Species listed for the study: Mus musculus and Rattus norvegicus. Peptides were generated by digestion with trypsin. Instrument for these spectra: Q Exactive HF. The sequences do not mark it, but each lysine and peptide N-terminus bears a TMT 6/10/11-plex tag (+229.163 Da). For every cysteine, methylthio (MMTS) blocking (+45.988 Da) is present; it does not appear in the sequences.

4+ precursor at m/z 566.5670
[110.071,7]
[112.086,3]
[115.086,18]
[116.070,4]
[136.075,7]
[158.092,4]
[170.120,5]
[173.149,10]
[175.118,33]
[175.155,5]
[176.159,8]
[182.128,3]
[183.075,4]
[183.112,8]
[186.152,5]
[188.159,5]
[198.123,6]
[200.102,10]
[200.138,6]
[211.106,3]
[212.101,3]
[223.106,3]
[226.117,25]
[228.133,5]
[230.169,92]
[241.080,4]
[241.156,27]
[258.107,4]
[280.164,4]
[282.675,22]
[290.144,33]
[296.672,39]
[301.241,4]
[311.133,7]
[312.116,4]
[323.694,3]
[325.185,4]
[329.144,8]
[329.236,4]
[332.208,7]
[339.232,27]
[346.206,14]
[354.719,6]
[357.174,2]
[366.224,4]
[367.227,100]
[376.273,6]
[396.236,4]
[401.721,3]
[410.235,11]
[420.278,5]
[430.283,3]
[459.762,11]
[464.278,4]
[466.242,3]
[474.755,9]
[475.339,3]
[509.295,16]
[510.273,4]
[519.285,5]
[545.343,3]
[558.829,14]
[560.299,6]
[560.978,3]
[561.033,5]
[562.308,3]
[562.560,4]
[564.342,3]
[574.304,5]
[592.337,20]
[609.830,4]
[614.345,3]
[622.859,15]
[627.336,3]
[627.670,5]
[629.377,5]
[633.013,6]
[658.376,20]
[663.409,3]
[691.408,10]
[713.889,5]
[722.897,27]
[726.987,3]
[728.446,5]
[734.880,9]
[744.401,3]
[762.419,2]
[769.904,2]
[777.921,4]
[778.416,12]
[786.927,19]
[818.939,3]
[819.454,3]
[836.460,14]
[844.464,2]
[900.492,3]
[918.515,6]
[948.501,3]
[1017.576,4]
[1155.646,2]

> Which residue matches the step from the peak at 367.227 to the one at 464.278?
The gap is 97.051, which matches proline (P), residue mass 97.053.

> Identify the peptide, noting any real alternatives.
HPQVQEAQVVGVKDDR - confident, 99%

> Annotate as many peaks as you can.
{"367.227": "b(1)", "230.169": "intact tag", "296.672": "b(3)^2+", "175.118": "y(1)", "290.144": "y(2)", "722.897": "y(11)^2+", "339.232": "a(1)", "226.117": "internal PQ", "592.337": "b(3)", "658.376": "y(10)^2+", "786.927": "y(12)^2+", "509.295": "y(7)^2+", "622.859": "y(9)^2+", "558.829": "y(8)^2+", "836.460": "y(13)^2+", "346.206": "b(4)^2+", "778.416": "y(12)-NH3^2+", "410.235": "b(5)^2+", "459.762": "y(6)^2+", "691.408": "b(4)", "200.102": "internal AQ", "474.755": "b(6)^2+", "329.144": "internal QEA", "110.071": "immonium H", "311.133": "internal QEA-H2O", "633.013": "y(15)^3+", "198.123": "internal PQ-CO", "918.515": "y(6)", "200.138": "internal QV-CO", "629.377": "internal GVKD", "574.304": "b(8)^2+", "713.889": "y(11)-H2O^2+", "228.133": "internal QV", "258.107": "internal QE", "562.560": "precursor-NH3^4+ iso1", "158.092": "y(1)-NH3", "777.921": "y(12)-H2O^2+", "325.185": "internal PQV", "464.278": "b(2)", "1017.576": "y(7)", "510.273": "b(7)^2+", "663.409": "a(4)", "564.342": "a(3)", "401.721": "b(5)-NH3^2+", "614.345": "y(9)-NH3^2+", "900.492": "y(14)^2+", "112.086": "immonium R-NH3", "948.501": "b(6)", "562.308": "precursor-NH3^4+", "466.242": "b(6)-NH3^2+", "762.419": "y(4)", "357.174": "internal VQE", "844.464": "y(5)-NH3"}

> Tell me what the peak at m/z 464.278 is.
m/z 464.278, ion b(2), the first 2 residues (HP), charge 1+.

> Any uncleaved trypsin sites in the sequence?
1 missed: after K13.